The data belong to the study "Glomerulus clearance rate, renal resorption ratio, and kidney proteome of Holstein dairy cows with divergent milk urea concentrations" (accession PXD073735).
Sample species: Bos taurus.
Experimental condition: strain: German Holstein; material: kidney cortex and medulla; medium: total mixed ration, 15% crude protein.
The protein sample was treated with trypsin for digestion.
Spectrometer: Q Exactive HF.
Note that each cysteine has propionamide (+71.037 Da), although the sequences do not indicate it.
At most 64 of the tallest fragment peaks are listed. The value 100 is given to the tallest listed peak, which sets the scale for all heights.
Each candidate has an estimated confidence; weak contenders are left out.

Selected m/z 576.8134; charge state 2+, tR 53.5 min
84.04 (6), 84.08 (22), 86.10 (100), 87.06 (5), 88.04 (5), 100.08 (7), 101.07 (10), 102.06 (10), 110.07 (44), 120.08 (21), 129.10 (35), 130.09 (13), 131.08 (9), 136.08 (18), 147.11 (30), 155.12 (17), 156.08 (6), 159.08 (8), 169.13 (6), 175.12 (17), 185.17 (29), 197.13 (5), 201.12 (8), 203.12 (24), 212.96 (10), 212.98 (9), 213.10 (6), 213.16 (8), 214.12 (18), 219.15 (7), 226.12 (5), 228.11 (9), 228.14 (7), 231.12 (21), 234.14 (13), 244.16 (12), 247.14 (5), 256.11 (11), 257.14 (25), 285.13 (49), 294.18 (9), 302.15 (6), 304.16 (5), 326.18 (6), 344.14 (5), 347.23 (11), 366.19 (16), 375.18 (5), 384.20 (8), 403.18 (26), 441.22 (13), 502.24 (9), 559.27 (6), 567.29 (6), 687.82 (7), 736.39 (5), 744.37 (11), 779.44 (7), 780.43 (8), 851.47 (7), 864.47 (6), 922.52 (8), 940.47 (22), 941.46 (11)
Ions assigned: {"y1 +H": 156.08, "y2 +G": 213.10, "y3 +L": 326.18, "y8": 780.43, "y9 +A": 851.47, "y10 +A": 922.52, "b2 +VM": 231.12, "b3 +A": 302.15, "a2": 203.12, "GGL internal": 228.14, "Imm-Q-NH3": 84.04, "Imm-L/I": 86.10, "Imm-Q": 101.07, "Imm-H": 110.07}
Best match: VMAAGGLQVLGH
Reliability: more likely than not
Precursor neutral mass: 1151.612 Da